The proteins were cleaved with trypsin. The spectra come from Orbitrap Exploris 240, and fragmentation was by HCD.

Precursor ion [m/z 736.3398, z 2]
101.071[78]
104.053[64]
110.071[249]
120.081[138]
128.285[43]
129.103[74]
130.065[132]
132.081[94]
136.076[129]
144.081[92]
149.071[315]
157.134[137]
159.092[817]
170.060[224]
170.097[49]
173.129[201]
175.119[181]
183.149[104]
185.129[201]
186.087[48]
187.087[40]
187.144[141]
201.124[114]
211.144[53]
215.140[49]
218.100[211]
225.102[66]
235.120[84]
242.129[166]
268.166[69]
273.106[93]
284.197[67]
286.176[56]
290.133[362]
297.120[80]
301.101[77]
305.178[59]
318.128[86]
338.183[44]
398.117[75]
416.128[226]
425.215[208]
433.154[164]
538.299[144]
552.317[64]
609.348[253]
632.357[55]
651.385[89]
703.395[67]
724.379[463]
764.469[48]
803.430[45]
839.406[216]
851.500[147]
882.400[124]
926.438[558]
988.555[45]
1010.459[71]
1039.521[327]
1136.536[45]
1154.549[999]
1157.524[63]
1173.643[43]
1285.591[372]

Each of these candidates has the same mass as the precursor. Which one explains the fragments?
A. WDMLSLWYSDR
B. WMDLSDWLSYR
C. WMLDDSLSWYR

Select B (WMDLSDWLSYR).

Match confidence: near certain, 99%
Peaks accounted for: 175.119 is y1 +R; 338.183 is y2 +Y; 425.215 is y3 +S; 538.299 is y4 +L; 724.379 is y5 +W; 839.406 is y6 +D; 926.438 is y7 +S; 1039.521 is y8 +L; 1154.549 is y9 +D; 1285.591 is y10 +M; 318.128 is b2 +WM; 433.154 is b3 +D; 1136.536 is y9-18; 290.133 is a2; 173.129 is internal-LS-28; 201.124 is internal-LS; 104.053 is imm M; 136.076 is imm Y; 159.092 is imm W